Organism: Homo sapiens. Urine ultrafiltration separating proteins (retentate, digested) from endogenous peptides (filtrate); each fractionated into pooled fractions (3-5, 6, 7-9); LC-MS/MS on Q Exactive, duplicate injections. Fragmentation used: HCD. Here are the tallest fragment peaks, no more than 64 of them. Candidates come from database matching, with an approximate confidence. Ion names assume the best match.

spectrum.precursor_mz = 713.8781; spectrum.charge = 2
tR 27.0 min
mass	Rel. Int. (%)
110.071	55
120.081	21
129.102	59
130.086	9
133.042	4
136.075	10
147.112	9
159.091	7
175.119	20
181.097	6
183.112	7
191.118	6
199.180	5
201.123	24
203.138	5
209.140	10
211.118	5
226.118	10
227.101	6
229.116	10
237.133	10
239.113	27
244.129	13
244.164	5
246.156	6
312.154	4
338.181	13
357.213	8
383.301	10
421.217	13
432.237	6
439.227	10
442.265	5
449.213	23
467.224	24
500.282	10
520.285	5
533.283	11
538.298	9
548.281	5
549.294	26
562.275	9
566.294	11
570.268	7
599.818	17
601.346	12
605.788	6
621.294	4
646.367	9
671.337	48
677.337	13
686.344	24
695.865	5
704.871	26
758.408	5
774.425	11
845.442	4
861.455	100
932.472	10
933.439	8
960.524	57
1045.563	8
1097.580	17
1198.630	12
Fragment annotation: 861.455: y7, 960.524: y8, 110.071: immonium H, 239.113: int. TH, 549.294: y9²⁺, 704.871: prec-H2O²⁺, 467.224: b4, 201.123: a2, 449.213: b4-H2O, 175.119: y1, 599.818: y10²⁺, 1097.580: y9, 338.181: int. VTH, 1198.630: y10, 774.425: y6, 566.294: b5, 533.283: y4, 237.133: int. HV, 229.116: b2, 209.140: int. HV-CO, 439.227: b8-NH3²⁺, 646.367: y5, 538.298: a5, 159.091: immonium W, 246.156: y2, 432.237: y3, 211.118: int. TH-CO, 548.281: b5-H2O, 312.154: b3-H2O
Assignment: EVTHVSQLTWAR
Conf.: 0.99
PTMs: none
Elemental formula: C63H99N19O19
Precursor error: +3.6 ppm
Backbone bonds with an ion: 10 of 11
Precursor neutral mass: 1425.742 Da
Order taken from the database: E1-V2